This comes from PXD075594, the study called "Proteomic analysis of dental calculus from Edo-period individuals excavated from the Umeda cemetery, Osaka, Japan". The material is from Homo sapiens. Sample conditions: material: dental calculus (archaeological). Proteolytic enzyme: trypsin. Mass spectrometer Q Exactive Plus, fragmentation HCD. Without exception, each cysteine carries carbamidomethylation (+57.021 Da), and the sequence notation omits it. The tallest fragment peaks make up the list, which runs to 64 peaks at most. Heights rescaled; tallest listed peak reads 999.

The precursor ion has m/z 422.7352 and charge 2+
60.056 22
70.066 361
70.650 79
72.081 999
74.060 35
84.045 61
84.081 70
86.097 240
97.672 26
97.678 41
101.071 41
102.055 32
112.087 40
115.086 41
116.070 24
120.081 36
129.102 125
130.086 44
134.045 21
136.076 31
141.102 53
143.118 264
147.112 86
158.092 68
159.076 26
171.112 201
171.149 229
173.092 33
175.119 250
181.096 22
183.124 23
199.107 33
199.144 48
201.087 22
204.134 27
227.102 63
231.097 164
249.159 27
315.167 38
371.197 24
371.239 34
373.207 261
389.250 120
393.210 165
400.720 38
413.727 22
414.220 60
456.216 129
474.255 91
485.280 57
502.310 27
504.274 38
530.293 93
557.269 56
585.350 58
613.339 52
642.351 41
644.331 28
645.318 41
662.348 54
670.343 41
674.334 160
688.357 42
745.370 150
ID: [Delta:H(2)C(2)]-RGTDTLR
Match confidence: likely, 80%
Competing matches: something else (long shot, 20%)
Neutral mass: 843.456 Da
Peak identities:
60.056 22 n/a
70.066 361 n/a
70.650 79 n/a
72.081 999 n/a
74.060 35 imm T
84.045 61 n/a
84.081 70 n/a
86.097 240 imm L/I
97.672 26 n/a
97.678 41 n/a
101.071 41 n/a
102.055 32 n/a
112.087 40 imm R-NH3
115.086 41 n/a
116.070 24 n/a
120.081 36 n/a
129.102 125 n/a
130.086 44 n/a
134.045 21 n/a
136.076 31 n/a
141.102 53 n/a
143.118 264 n/a
147.112 86 n/a
158.092 68 y1-NH3
159.076 26 n/a
171.112 201 n/a
171.149 229 n/a
173.092 33 n/a
175.119 250 y1
181.096 22 n/a
183.124 23 b1
199.107 33 n/a
199.144 48 n/a
201.087 22 n/a
204.134 27 n/a
227.102 63 n/a
231.097 164 n/a
249.159 27 n/a
315.167 38 n/a
371.197 24 n/a
371.239 34 y3-H2O
373.207 261 n/a
389.250 120 y3
393.210 165 n/a
400.720 38 n/a
413.727 22 parent-H2O++
414.220 60 parent-NH3++
456.216 129 b4
474.255 91 n/a
485.280 57 n/a
502.310 27 n/a
504.274 38 y4
530.293 93 n/a
557.269 56 b5
585.350 58 n/a
613.339 52 n/a
642.351 41 a6
644.331 28 y6-H2O
645.318 41 y6-NH3
662.348 54 y6
670.343 41 b6
674.334 160 n/a
688.357 42 n/a
745.370 150 n/a